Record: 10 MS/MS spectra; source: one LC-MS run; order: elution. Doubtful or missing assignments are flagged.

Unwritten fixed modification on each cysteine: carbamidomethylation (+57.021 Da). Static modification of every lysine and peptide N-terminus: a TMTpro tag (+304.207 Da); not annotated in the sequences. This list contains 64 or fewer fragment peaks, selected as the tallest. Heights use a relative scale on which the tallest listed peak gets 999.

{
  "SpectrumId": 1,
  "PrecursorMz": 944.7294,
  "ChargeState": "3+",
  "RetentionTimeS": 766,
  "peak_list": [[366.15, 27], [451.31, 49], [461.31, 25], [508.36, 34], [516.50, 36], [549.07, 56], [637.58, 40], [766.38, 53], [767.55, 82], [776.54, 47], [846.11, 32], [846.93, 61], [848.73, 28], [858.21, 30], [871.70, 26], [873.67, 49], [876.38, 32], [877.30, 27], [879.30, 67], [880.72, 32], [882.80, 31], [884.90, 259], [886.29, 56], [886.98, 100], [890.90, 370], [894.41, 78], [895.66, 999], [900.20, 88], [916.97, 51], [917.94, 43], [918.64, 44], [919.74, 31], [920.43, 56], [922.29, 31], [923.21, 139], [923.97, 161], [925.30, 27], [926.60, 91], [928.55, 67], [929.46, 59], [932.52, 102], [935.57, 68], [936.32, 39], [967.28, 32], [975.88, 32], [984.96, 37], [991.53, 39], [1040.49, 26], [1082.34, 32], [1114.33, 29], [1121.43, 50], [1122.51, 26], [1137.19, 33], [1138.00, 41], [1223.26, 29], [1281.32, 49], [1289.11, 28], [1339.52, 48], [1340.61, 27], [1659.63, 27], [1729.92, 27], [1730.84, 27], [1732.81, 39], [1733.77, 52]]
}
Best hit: SS(ph)YEGDEEEEM(ox)DHQEEGK
Confidence in the match: low, 50%
Competing matches: S(ph)SYEGDEEEEM(ox)DHQEEGK (low, 40%)
Localization is not certain.
Protein match: Ubiquitin carboxyl-terminal hydrolase 4 (Usp4, P35123)
Peak labels (top candidate):
451.31	y1
508.36	y2
766.38	y4
894.41	y5
776.54	y10++
991.53	y14++
1281.32	b8
876.38	y5-H2O
767.55	y10-H2O++
461.31	b2-H3PO4
925.30	b6-H3PO4
984.96	b14-H3PO4++

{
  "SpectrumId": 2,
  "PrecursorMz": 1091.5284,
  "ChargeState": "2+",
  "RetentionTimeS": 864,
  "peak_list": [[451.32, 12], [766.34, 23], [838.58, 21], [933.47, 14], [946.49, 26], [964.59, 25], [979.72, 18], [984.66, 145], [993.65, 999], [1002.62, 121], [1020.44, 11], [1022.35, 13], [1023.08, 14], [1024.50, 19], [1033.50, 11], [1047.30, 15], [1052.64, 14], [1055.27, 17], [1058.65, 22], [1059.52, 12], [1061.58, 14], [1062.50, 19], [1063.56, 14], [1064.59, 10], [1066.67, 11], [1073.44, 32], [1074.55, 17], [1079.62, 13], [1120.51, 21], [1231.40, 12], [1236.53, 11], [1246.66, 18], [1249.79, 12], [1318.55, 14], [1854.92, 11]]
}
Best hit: TKS(ph)DES(ph)GEEK
Confidence in the match: fairly high, 90%
Competing matches: none
Precursor error: -0.1 ppm; Explained intensity: 6%; Protein match: La-related protein 1 (Larp1, Q6ZQ58)
Peak labels:
451.32	y1
766.34	y4
838.58	b2
1120.51	b4
964.59	y6-H3PO4
1079.62	y7-H3PO4

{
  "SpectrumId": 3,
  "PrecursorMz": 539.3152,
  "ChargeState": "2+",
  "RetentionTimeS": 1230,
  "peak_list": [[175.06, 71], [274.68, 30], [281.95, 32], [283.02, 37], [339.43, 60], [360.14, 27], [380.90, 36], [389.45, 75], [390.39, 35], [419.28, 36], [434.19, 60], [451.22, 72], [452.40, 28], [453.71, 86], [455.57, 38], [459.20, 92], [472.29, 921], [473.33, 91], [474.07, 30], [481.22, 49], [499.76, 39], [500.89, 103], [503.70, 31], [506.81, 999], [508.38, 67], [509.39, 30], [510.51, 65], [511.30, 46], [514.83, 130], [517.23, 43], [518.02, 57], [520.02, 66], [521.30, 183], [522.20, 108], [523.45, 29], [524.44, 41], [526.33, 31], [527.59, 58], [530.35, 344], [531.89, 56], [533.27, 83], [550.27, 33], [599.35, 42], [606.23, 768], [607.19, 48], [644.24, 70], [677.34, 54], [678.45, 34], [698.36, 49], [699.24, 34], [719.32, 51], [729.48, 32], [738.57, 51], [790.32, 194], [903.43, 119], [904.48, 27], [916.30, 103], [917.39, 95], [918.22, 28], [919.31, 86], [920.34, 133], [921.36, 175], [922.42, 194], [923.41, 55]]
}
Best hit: EGDIAIR
Confidence in the match: fairly high, 95%
Competing matches: none
Precursor error: +0.7 ppm; Explained intensity: 40%; Protein match: Acyl-coenzyme A synthetase ACSM2, mitochondrial (Acsm2, Q8K0L3)
Peak labels:
175.06	y1
472.29	y4
644.24	y6
434.19	b1
606.23	b3
719.32	b4
790.32	b5
903.43	b6
530.35	prec-H2O++
473.33	y4 iso1
607.19	b3 iso1
904.48	b6 iso1

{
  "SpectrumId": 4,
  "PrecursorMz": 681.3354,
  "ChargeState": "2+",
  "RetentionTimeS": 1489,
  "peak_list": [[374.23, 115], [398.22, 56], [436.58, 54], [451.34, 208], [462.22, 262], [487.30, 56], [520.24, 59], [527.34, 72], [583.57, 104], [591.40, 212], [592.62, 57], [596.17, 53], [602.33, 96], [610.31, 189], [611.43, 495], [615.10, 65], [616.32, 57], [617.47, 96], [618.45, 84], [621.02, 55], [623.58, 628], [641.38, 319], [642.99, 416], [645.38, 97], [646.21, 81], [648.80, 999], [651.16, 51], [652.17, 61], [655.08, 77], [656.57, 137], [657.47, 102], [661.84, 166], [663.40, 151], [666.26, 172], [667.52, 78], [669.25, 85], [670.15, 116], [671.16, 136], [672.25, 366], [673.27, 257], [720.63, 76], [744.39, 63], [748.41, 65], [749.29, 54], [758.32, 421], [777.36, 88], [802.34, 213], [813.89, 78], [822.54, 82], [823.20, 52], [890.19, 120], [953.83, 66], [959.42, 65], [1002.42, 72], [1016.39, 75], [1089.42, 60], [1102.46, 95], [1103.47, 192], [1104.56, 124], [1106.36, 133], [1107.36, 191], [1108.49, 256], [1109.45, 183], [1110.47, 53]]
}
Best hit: S(ph)LGEESLSR
Confidence in the match: fairly high, 90%
Competing matches: none
Precursor error: +0.2 ppm; Explained intensity: 15%; Protein match: 1-phosphatidylinositol 4,5-bisphosphate phosphodiesterase beta-3 (Plcb3, P51432)
Peak labels:
462.22	y4
591.40	y5
777.36	y7
890.19	y8
487.30	b2-H3PO4
802.34	b5-H3PO4
1002.42	b7-H3PO4
1089.42	b8-H3PO4
959.42	a6
672.25	prec-H2O++

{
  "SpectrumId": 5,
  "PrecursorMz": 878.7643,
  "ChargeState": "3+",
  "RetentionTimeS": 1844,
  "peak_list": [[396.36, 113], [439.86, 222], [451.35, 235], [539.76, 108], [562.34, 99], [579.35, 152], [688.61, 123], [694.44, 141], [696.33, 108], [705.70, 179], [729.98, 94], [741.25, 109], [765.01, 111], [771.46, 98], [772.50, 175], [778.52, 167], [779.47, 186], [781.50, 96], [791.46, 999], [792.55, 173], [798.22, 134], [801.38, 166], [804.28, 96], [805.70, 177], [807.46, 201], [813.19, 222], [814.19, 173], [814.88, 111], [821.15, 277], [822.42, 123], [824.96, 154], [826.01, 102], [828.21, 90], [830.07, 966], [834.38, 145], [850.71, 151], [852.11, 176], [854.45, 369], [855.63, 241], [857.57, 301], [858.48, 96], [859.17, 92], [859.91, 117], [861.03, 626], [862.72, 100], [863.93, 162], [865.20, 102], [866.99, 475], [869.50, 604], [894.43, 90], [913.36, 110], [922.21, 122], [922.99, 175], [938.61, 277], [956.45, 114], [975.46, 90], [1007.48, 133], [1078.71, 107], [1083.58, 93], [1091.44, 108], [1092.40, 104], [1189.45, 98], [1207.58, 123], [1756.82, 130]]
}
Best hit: S(ph)PTAQSPTSSVEAESPDQK
Confidence in the match: medium, 65%
Competing matches: SPT(ph)AQSPTSSVEAESPDQK (very low, 25%); SPTAQS(ph)PTSSVEAESPDQK (very low, 5%)
Localization is not certain.
Protein match: GRAM domain-containing protein 2B (Gramd2b, Q6PEM6)
Peak labels (top candidate):
451.35	y1
579.35	y2
694.44	y3
791.46	y4
396.36	y4++
439.86	y5++
1007.48	y6
1078.71	y7
1207.58	y8
869.50	b5
956.45	b6
814.88	b13++
1756.82	b14
562.34	y2-NH3
771.46	b5-H3PO4
729.98	b12-H3PO4++
830.07	b14-H3PO4++
1083.58	b18-H2O++
741.25	b4 or y11++
938.61	y15-H2O++ or b6-H2O
792.55	y4 iso1

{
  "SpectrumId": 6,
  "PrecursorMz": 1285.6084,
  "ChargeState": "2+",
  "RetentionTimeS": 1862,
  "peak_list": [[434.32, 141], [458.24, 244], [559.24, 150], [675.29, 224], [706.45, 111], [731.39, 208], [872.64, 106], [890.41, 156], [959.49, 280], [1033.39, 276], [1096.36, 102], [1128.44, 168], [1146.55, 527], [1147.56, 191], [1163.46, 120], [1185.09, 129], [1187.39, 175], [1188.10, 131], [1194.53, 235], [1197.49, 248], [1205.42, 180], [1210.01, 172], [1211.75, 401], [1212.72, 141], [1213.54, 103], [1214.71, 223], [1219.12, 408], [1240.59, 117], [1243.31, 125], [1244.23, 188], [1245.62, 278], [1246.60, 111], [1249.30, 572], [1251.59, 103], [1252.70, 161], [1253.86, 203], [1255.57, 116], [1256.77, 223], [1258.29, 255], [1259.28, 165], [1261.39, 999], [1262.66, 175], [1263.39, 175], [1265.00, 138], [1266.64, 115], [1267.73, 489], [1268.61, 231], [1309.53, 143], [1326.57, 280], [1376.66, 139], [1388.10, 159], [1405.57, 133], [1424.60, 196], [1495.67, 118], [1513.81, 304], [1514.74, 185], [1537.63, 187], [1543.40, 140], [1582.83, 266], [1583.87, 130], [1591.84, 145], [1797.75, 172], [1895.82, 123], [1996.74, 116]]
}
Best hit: EAGLSQS(ph)HDDLSNTTATPSVR
Confidence in the match: fairly high, 85%
Competing matches: EAGLS(ph)QSHDDLSNTTATPSVR (very low, 10%)
Localization is not certain.
Precursor error: +1.6 ppm; Explained intensity: 48%
Peak labels (top candidate):
458.24	y4
559.24	y5
731.39	y7
1146.55	y11
1261.39	y12
1376.66	y13
1513.81	y14
1895.82	y17
434.32	b1
675.29	b4
890.41	b6
1194.53	b8
1309.53	b9
1424.60	b10
1537.63	b11
1495.67	y14-H2O
1582.83	y15-H3PO4
1797.75	y17-H3PO4
959.49	b7-H3PO4
1211.75	b9-H3PO4
1326.57	b10-H3PO4
1033.39	y19++ or y10
1147.56	y11 iso1
1212.72	b9-H3PO4 iso1
1514.74	y14 iso1
1583.87	y15-H3PO4 iso1

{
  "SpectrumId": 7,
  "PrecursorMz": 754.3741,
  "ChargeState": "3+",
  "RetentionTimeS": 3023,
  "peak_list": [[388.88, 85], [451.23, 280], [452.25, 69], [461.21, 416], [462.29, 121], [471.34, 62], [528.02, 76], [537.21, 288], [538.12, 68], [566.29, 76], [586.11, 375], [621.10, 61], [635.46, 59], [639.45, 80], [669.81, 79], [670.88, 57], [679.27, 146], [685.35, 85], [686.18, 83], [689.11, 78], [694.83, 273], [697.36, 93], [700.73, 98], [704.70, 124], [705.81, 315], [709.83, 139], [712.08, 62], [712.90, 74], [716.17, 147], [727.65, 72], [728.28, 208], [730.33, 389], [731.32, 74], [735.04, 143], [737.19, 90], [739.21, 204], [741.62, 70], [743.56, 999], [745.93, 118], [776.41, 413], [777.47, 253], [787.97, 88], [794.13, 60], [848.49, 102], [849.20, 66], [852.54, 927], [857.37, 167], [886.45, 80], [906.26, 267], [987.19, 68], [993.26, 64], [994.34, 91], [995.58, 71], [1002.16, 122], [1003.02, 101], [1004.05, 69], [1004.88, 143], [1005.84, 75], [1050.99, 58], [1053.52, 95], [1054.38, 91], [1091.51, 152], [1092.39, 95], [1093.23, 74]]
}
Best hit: SS(ph)PERNDWEPLDK
Confidence in the match: fairly high, 95%
Competing matches: S(ph)SPERNDWEPLDK (very low, 5%)
Localization is not certain.
Precursor error: -0.8 ppm; Explained intensity: 44%; Protein match: Sorbin and SH3 domain-containing protein 1 (Sorbs1, Q62417)
Peak labels (top candidate):
451.23	y1
566.29	y2
679.27	y3
776.41	y4
388.88	y4++
1091.51	y6
739.21	y9++
471.34	b5++
586.11	b7++
743.56	b9++
848.49	b11++
906.26	b12++
886.45	y12-H3PO4++
461.21	b2-H3PO4
537.21	y6-H2O++ or b7-H3PO4++
452.25	y1 iso1
462.29	b2-H3PO4 iso1
777.47	y4 iso1
1092.39	y6 iso1

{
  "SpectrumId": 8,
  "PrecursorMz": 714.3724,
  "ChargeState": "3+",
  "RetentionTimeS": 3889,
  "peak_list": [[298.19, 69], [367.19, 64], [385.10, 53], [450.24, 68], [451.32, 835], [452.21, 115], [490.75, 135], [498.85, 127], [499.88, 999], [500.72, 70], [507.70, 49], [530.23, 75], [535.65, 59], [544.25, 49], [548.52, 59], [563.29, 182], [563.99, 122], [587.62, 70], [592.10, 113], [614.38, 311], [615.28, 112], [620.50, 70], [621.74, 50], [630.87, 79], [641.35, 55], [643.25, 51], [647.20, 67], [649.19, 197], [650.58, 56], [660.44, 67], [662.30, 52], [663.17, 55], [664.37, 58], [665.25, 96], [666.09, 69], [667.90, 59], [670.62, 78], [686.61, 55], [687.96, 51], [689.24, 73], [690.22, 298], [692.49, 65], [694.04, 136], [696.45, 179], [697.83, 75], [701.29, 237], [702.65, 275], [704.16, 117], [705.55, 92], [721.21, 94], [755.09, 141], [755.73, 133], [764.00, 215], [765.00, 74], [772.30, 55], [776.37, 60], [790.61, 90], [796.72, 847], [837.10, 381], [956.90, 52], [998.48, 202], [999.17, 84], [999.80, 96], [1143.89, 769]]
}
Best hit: GS(ph)ILSATEPEASYK
Confidence in the match: medium, 80%
Competing matches: GSILS(ph)ATEPEASYK (very low, 15%)
Localization is not certain.
Protein match: Monocarboxylate transporter 5 (Slc16a4, Q8R0M8)
Peak labels (top candidate):
451.32	y1
614.38	y2
701.29	y3
998.48	y6
499.88	y6++
650.58	y9++
694.04	y10++
721.21	b11++
544.25	b3-H3PO4
498.85	b7-H2O++
563.29	b8-H2O++
796.72	b13-H3PO4++
837.10	b13-H2O++
452.21	y1 iso1
615.28	y2 iso1

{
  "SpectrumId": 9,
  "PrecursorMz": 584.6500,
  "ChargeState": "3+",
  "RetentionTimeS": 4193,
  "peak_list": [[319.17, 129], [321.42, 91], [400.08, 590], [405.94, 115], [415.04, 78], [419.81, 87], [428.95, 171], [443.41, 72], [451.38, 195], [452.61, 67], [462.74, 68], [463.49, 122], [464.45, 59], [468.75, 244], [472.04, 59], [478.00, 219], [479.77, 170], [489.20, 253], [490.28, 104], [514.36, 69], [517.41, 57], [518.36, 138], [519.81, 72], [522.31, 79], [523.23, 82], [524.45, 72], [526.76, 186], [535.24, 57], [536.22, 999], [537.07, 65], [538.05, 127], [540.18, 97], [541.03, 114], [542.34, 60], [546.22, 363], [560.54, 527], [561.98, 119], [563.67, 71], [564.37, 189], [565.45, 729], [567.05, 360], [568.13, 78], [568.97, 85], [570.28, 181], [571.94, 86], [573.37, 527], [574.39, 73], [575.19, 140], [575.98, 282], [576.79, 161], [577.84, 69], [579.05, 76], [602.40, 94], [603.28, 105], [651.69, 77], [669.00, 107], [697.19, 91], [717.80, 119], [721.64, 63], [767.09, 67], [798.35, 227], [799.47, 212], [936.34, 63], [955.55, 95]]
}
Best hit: LGSPAGS(ph)PVLGISGR
Confidence in the match: low, 50%
Competing matches: LGS(ph)PAGSPVLGISGR (low, 40%)
Localization is not certain.
Protein match: Diacylglycerol kinase theta (Dgkq, Q6P5E8)
Peak labels (top candidate):
319.17	y3
489.20	y5
602.40	y6
798.35	y8
400.08	y8++
575.98	b9++
717.80	b12++
462.74	y10-H3PO4++
428.95	b7-H3PO4++
468.75	b7-H2O++
567.05	b9-H2O++
490.28	y5 iso1

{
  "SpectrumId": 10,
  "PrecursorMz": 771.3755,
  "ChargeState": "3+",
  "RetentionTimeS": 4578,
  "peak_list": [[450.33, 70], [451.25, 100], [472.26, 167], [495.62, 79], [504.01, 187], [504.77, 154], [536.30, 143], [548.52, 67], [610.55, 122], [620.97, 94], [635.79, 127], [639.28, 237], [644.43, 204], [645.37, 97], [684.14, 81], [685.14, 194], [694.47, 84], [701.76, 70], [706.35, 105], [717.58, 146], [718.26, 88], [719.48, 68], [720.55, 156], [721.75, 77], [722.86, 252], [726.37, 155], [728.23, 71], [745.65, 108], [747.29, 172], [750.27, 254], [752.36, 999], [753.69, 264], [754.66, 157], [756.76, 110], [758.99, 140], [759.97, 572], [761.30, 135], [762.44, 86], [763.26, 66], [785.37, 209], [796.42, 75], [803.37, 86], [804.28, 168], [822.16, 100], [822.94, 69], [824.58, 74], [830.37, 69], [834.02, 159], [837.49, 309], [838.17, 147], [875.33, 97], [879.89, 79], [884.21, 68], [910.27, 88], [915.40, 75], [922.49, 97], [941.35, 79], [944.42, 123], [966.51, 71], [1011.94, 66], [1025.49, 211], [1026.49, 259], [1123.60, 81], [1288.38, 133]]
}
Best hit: STSIGSSTPVFSMSS(ph)PISR
Confidence in the match: fairly high, 90%
Competing matches: STSIGSSTPVFSMS(ph)SPISR (very low, 5%)
Localization is not certain.
Precursor error: -1.9 ppm; Explained intensity: 21%; Protein match: Adhesion G protein-coupled receptor F5 (Adgrf5, G5E8Q8)
Peak labels (top candidate):
472.26	y4
639.28	y5
726.37	y6
944.42	y8
644.43	y11++
910.27	y17++
750.27	b5
1025.49	b8
685.14	b11++
837.49	b6 or b14++

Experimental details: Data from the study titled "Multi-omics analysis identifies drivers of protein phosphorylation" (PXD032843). Source organism: Mus musculus. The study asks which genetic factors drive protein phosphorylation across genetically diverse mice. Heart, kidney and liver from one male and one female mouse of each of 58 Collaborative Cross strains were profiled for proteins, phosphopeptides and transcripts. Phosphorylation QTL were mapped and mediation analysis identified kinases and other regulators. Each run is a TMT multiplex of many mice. Conditions of this sample: strain: Collaborative Cross strains (mixed in multiplex); material: kidney; treatment: fasted 6 hours; extract: Fe-NTA phosphopeptide enrichment; multiplexed samples: male and female mice of 58 Collaborative Cross strains plus pooled reference. Enzyme used for proteolysis: trypsin. Dissociation method: CID. Fragment m/z values are accurate only to about 0.5.